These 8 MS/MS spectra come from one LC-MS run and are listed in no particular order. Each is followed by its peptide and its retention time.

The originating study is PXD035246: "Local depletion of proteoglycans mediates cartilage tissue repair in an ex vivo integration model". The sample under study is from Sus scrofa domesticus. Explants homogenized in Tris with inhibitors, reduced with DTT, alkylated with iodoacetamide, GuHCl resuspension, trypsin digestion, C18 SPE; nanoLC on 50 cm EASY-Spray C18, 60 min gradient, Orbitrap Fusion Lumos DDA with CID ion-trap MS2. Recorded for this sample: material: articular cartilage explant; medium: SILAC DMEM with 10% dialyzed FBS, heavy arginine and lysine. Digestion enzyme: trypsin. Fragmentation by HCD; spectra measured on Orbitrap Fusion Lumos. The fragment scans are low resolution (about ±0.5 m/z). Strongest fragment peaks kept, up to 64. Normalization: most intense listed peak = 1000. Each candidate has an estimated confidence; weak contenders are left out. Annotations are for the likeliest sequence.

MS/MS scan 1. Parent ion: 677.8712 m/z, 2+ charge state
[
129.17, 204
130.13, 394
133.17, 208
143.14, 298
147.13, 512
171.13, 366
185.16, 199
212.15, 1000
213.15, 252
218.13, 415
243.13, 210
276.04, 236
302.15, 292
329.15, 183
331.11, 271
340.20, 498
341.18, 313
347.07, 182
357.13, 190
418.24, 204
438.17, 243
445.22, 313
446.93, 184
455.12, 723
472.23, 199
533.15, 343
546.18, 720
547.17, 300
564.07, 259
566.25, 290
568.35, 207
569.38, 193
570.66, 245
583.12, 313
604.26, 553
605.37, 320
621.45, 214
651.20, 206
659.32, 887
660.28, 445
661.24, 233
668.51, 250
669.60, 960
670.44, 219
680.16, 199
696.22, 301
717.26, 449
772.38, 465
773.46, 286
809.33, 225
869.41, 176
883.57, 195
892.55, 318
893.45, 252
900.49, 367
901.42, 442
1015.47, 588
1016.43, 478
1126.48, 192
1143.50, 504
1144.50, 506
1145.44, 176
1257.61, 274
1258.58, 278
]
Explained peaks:
- 147.13: y(1)
- 218.13: y(2)
- 331.11: y(3)
- 445.22: y(4)
- 546.18: y(5)
- 659.32: y(6)
- 772.38: y(7)
- 900.49: y(8)
- 1015.47: y(9)
- 1143.50: y(10)
- 1257.61: y(11)
- 212.15: b(2)
- 340.20: b(3)
- 455.12: b(4)
- 583.12: b(5)
- 696.22: b(6)
- 809.33: b(7)
- 129.17: y(1)-H2O
- 1126.48: y(10)-NH3
- 438.17: b(4)-NH3
- 566.25: b(5)-NH3
- 669.60: precursor-NH3^2
- 547.17: y(5) M+1
- 660.28: y(6) M+1
- 773.46: y(7) M+1
- 1016.43: y(9) M+1
Sequence: PNQDQILTNLAK
Probability correct: 99%
Next best: none in contention
Elution time: 42.6 minutes

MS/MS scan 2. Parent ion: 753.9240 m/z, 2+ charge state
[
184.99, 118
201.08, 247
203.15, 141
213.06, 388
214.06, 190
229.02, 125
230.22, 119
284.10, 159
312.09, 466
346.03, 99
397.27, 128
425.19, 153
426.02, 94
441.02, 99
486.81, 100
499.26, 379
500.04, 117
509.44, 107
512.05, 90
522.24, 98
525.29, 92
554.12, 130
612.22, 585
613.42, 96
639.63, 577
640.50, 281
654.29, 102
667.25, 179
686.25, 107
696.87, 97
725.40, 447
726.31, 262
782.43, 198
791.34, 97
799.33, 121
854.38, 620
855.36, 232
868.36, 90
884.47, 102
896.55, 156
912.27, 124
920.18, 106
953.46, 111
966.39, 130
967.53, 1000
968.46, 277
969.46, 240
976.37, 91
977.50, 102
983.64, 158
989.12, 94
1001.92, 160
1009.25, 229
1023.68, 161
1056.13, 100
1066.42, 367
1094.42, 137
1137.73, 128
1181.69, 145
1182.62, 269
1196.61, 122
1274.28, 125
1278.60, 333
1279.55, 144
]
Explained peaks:
- 184.99: y(1)
- 284.10: y(2)
- 499.26: y(4)
- 612.22: y(5)
- 725.40: y(6)
- 854.38: y(7)
- 967.53: y(8)
- 1066.42: y(9)
- 1181.69: y(10)
- 1278.60: y(11)
- 639.63: y(11)^2
- 229.02: b(2)
- 441.02: b(4)
- 782.43: b(7)
- 522.24: b(5)-H2O
- 201.08: a(2)
- 726.31: y(6) M+1
- 855.36: y(7) M+1
- 968.46: y(8) M+1
- 1279.55: y(11) M+1
Sequence: DLPDVLELISQVR[+10.0083]
Probability correct: 99%
Next best: none in contention
Elution time: 78.2 minutes

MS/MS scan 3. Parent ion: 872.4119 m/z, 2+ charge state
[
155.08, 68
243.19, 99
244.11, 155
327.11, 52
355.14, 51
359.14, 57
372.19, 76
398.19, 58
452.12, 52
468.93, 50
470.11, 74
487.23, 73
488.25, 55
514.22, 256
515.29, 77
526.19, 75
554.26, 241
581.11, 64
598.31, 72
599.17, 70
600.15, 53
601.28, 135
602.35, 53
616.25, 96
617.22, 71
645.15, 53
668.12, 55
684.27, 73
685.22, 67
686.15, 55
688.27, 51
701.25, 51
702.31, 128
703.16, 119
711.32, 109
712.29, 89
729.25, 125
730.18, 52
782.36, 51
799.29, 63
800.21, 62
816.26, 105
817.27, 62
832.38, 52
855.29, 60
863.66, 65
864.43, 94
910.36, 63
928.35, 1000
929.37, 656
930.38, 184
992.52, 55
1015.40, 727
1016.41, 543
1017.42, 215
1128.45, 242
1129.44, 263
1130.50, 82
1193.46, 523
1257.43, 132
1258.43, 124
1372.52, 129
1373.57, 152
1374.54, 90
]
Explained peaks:
- 155.08: y(1)
- 514.22: y(4)
- 601.28: y(5)
- 702.31: y(6)
- 928.35: y(8)
- 1015.40: y(9)
- 1128.45: y(10)
- 1257.43: y(11)
- 1372.52: y(12)
- 243.19: b(3)
- 372.19: b(4)
- 487.23: b(5)
- 616.25: b(6)
- 729.25: b(7)
- 816.26: b(8)
- 684.27: y(6)-H2O
- 910.36: y(8)-H2O
- 355.14: b(4)-NH3
- 468.93: b(5)-H2O
- 470.11: b(5)-NH3
- 598.31: b(6)-H2O
- 711.32: b(7)-H2O
- 701.25: a(7)
- 515.29: y(4) M+1
- 602.35: y(5) M+1
- 730.18: b(7) M+1
- 817.27: b(8) M+1
- 929.37: y(8) M+1
- 1016.41: y(9) M+1
- 1258.43: y(11) M+1
Sequence: GANEDELSPETSPYVK[+8.0142]
Probability correct: 99%
Next best: none in contention
Elution time: 38.8 minutes

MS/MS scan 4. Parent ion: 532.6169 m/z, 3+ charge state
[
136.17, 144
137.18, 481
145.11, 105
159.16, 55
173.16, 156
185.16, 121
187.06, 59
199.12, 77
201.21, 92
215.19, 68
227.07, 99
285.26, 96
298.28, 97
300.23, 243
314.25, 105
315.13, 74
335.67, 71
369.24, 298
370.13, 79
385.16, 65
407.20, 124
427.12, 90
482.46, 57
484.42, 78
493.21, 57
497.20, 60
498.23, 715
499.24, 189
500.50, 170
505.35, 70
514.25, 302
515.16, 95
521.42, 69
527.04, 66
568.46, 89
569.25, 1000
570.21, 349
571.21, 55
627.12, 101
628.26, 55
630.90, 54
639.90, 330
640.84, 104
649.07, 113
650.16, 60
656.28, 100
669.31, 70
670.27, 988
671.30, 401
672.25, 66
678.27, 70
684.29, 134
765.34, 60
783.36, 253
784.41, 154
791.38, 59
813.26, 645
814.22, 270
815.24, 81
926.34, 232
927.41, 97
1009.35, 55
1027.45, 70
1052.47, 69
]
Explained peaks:
- 185.16: y(1)
- 369.24: y(3)
- 498.23: y(4)
- 569.25: y(5)
- 285.26: y(5)^2
- 670.27: y(6)
- 335.67: y(6)^2
- 783.36: y(7)
- 649.07: y(12)^2
- 300.23: b(2)
- 199.12: b(3)^2
- 684.29: b(6)
- 813.26: b(7)
- 407.20: b(7)^2
- 926.34: b(8)
- 1027.45: b(9)
- 514.25: b(9)^2
- 765.34: y(7)-H2O
- 1052.47: y(10)-H2O
- 639.90: y(12)-H2O^2
- 1009.35: b(9)-H2O
- 505.35: b(9)-H2O^2
- 656.28: a(6)
- 298.28: y(2) or b(5)-H2O^2
- 370.13: y(3) M+1
- 499.24: y(4) M+1
- 570.21: y(5) M+1
- 671.30: y(6) M+1
- 784.41: y(7) M+1
- 814.22: b(7) M+1
- 927.41: b(8) M+1
Sequence: YK[+8.0142]PESAELTAEAIR[+10.0083]
Probability correct: 99%
Next best: none in contention
Elution time: 35.1 minutes

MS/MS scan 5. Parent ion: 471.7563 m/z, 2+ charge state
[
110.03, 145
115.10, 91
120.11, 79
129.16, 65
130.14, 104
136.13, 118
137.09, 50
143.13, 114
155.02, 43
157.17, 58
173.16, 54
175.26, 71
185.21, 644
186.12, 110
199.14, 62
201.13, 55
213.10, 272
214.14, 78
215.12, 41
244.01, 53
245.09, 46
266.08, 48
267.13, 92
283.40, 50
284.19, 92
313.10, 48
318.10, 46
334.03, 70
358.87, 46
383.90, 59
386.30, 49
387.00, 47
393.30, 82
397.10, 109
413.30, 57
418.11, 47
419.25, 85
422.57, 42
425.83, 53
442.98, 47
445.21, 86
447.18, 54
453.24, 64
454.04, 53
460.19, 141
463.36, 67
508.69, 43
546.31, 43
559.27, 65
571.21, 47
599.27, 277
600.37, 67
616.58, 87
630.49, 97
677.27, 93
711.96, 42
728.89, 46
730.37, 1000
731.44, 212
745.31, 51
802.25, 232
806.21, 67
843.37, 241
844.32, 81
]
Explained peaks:
- 155.02: y(1)
- 284.19: y(2)
- 397.10: y(3)
- 599.27: y(5)
- 730.37: y(6)
- 843.37: y(7)
- 213.10: b(2)
- 546.31: b(5)
- 266.08: y(2)-H2O
- 267.13: y(2)-NH3
- 185.21: a(2)
- 600.37: y(5) M+1
- 731.44: y(6) M+1
- 844.32: y(7) M+1
Sequence: VLMSDIEK[+8.0142]
Probability correct: 99%
Next best: none in contention
Elution time: 35.1 minutes

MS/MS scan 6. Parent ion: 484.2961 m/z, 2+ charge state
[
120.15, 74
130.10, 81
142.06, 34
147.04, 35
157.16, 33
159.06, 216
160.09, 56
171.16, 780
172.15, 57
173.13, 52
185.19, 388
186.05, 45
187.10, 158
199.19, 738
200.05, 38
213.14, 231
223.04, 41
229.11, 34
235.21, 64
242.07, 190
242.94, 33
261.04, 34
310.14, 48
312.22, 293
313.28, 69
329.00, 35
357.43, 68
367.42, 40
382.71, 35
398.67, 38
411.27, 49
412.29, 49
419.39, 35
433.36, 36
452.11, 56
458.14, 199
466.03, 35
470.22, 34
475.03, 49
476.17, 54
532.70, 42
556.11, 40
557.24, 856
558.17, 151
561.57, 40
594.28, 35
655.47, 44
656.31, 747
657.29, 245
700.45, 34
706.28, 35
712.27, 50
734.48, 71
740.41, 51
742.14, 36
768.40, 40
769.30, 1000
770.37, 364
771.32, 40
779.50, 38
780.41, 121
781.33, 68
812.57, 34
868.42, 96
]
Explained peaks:
- 242.07: y(2)
- 458.14: y(4)
- 557.24: y(5)
- 656.31: y(6)
- 868.42: y(8)
- 213.14: b(2)
- 312.22: b(3)
- 411.27: b(4)
- 185.19: a(2) or y(1)
- 558.17: y(5) M+1
- 657.29: y(6) M+1
Sequence: VLVVVTDGR[+10.0083]
Probability correct: 99%
Next best: none in contention
Elution time: 36.0 minutes

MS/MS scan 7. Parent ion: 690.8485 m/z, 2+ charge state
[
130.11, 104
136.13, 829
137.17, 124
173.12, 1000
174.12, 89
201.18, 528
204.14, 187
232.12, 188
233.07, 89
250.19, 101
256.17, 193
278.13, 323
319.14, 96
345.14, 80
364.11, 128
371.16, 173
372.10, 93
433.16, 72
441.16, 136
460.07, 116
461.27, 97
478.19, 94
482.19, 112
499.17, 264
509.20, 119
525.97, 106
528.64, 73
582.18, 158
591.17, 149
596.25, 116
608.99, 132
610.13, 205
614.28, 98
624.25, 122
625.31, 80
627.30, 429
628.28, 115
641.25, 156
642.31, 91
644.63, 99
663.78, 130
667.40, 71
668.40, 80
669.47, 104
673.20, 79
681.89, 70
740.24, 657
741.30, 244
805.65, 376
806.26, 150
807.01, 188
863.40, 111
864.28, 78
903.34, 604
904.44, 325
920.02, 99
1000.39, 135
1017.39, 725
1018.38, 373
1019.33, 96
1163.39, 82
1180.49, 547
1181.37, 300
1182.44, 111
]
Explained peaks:
- 256.17: y(2)
- 371.16: y(3)
- 499.17: y(4)
- 627.30: y(5)
- 740.24: y(6)
- 903.34: y(7)
- 1017.39: y(8)
- 509.20: y(8)^2
- 1180.49: y(9)
- 201.18: b(2)
- 364.11: b(3)
- 478.19: b(4)
- 641.25: b(5)
- 482.19: y(4)-NH3
- 1000.39: y(8)-NH3
- 460.07: b(4)-H2O
- 624.25: b(5)-NH3
- 173.12: a(2)
- 681.89: precursor-H2O^2
- 136.13: immonium Y
- 628.28: y(5) M+1
- 741.30: y(6) M+1
- 904.44: y(7) M+1
- 1018.38: y(8) M+1
- 1181.37: y(9) M+1
Sequence: SLYNYIQQDTK[+8.0142]
Probability correct: 99%
Next best: none in contention
Elution time: 42.3 minutes

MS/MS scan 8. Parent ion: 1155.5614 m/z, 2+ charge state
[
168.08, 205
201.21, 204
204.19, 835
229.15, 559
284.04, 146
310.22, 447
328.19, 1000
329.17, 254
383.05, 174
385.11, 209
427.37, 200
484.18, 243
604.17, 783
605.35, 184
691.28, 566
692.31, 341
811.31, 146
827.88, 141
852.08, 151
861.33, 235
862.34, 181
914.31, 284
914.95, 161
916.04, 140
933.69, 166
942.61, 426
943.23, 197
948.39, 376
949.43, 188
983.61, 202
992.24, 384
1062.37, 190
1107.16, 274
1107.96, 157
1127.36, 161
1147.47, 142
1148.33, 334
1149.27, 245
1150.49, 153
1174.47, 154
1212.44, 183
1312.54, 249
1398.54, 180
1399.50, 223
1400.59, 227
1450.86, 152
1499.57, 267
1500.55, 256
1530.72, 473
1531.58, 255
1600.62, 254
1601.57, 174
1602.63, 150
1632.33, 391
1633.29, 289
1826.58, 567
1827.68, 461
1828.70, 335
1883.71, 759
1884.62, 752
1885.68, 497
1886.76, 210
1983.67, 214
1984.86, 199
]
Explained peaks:
- 604.17: y(5)
- 691.28: y(6)
- 861.33: y(8)
- 948.39: y(9)
- 1148.33: y(11)
- 1398.54: y(13)
- 1499.57: y(14)
- 1600.62: y(15)
- 1826.58: y(17)
- 914.31: y(17)^2
- 1883.71: y(18)
- 942.61: y(18)^2
- 992.24: y(19)^2
- 229.15: b(2)
- 328.19: b(3)
- 427.37: b(4)
- 484.18: b(5)
- 811.31: b(8)
- 310.22: b(3)-H2O
- 201.21: a(2)
- 605.35: y(5) M+1
- 949.43: y(9) M+1
- 1149.27: y(11) M+1
- 1500.55: y(14) M+1
- 1601.57: y(15) M+1
- 1827.68: y(17) M+1
- 1884.62: y(18) M+1
Sequence: EVVVGPETTSYSLSGLSPSTHY
Probability correct: 99%
Next best: none in contention
Elution time: 54.6 minutes